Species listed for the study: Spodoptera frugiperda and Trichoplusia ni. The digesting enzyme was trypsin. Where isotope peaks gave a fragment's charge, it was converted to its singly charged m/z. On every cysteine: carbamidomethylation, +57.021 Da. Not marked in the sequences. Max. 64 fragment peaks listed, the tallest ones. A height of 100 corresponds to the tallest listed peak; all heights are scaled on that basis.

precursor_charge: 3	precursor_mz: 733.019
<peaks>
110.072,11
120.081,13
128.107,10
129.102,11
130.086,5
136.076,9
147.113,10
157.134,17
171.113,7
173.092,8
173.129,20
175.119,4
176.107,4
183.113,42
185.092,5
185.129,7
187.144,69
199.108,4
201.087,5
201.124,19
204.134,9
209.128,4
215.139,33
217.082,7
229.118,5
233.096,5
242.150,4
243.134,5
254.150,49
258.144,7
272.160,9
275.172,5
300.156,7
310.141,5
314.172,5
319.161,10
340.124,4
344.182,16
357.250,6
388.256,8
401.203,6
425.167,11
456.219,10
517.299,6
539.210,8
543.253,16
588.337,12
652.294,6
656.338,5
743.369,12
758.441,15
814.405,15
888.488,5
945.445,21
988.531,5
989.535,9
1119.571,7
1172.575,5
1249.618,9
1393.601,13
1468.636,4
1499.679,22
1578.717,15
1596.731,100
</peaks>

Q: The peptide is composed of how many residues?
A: 21 residues in total.

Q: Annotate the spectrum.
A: 110.072 is H immonium | 129.102 is y1-H2O | 130.086 is y1-NH3 | 147.113 is y1 | 157.134 is internal-AI-CO | 171.113 is internal-TP-CO | 173.092 is internal-TA | 173.129 is a2 | 183.113 is b2-H2O | 185.129 is internal-AI | 199.108 is internal-TP | 201.124 is b2 | 204.134 is y2 | 217.082 is internal-DT | 229.118 is internal-ID | 254.150 is b3-H2O | 272.160 is b3 | 300.156 is internal-AID | 310.141 is internal-PPD | 319.161 is y3 | 340.124 is internal-SHD | 401.203 is internal-TAID | 425.167 is internal-PPDD | 456.219 is y4 | 539.210 is internal-PPDDN | 543.253 is y5 | 652.294 is internal-PPDDNI | 656.338 is y6 | 743.369 is y7 | 814.405 is y8 | 945.445 is y9 | 1172.575 is y11 | 1499.679 is y14 | 1578.717 is y15-H2O | 1596.731 is y15

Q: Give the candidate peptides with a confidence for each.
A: VTAIDTPPDDNIMASISHDGK
Chance of being right: 99%

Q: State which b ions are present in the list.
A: b2 and b3.